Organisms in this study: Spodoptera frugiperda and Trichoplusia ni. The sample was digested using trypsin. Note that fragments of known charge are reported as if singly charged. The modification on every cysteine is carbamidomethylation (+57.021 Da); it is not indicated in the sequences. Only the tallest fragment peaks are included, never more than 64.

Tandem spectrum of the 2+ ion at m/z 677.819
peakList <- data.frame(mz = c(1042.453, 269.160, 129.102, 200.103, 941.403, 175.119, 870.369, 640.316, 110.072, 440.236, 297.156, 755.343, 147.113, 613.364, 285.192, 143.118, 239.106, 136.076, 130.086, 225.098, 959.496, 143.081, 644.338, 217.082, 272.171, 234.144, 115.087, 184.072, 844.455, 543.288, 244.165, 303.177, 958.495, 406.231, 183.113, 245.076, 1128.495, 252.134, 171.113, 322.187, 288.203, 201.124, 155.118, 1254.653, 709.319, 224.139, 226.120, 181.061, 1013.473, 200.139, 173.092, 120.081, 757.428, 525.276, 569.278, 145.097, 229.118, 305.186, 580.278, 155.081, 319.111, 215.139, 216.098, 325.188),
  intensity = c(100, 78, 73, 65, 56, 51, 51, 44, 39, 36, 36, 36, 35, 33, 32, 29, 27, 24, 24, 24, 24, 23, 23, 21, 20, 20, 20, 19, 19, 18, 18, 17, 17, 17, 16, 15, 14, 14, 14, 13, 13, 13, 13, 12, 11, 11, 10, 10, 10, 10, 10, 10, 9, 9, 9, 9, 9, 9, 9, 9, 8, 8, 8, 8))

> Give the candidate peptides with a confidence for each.
1) AAGLTADDAEHGAR, probability 0.99

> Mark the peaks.
imm H = 110.072; a2 = 115.087; b2 = 143.081; y1 = 175.119; b3 = 200.103; y3 = 303.177; y4 = 440.236; y5 = 569.278; y6 = 640.316; y7 = 755.343; y8 = 870.369; y9 = 941.403; y10 = 1042.453

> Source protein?
Coatomer subunit beta (LOC118263235, A0A9R0CVX8, Spodoptera frugiperda), residues 586 to 599 (shared; other genes: 1).

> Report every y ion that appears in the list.
y1, y3, y4, y5, y6, y7, y8, y9 and y10.

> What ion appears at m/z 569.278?
m/z 569.278, ion y5, the last 5 residues (EHGAR), charge 1+.

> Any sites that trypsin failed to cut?
No, none.